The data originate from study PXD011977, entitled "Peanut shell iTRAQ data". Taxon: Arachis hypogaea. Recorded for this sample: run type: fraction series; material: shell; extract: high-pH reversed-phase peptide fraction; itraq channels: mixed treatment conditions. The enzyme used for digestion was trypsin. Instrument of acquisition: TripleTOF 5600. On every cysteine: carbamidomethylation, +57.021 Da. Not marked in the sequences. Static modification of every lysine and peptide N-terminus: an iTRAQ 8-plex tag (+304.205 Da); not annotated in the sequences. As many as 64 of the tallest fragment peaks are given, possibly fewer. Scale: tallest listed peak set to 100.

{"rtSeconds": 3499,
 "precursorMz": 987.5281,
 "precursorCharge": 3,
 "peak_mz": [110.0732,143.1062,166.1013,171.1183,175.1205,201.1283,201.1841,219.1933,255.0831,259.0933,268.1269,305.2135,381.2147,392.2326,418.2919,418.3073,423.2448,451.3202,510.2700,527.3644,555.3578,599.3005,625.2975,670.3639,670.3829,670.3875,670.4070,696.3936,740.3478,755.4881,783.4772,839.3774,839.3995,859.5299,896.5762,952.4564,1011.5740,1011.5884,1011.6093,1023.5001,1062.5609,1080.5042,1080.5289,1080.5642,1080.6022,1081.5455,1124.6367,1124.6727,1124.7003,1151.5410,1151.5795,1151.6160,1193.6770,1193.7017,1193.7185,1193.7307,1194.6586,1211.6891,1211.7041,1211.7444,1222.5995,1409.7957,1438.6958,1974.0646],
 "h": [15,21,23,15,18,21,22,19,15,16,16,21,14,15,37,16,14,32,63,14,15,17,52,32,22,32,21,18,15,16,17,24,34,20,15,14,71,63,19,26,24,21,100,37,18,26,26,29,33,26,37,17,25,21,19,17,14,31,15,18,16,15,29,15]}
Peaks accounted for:
175.1205	y(1)
510.2700	y(4)
625.2975	y(5)
839.3995	y(7)
952.4564	y(8)
1023.5001	y(9)
1080.5289	y(10)
1151.5795	y(11)
1222.5995	y(12)
1438.6958	y(14)
418.2919	b(1)
555.3578	b(2)
670.3829	b(3)
783.4772	b(4)
392.2326	b(4)(2+)
1011.5740	b(6)
1124.6727	b(7)
1211.6891	b(8)
1409.7957	b(10)
1193.6770	b(8)-H2O
696.3936	b(10)-H2O(2+)
527.3644	a(2)
599.3005	internal PTLSEA
110.0732	imm(H)
305.2135	cleaved tag
Rank 1: LHDLLDISPTLSEAAGAIVDDSFTR
ID confidence: 99%
Mods: only the fixed ones | Molecular formula: C123[13C]7H210N33[15N]O44 | Theoretical neutral mass: 2959.5445 Da | Error: +6.1 ppm | Matched intensity: 47% | Backbone bonds with an ion: 18 of 24 | Protein match: Phospholipid/glycerol acyltransferase domain-containing protein (Ahy_A04g020579, A0A445DI10) | Residues: 41-65 | Taxon: Arachis hypogaea | Measured neutral mass: 2959.562 Da | Residues whose order the peaks leave open: L5-D6, P9-T10, S12-E13, V19-D20, S22-T24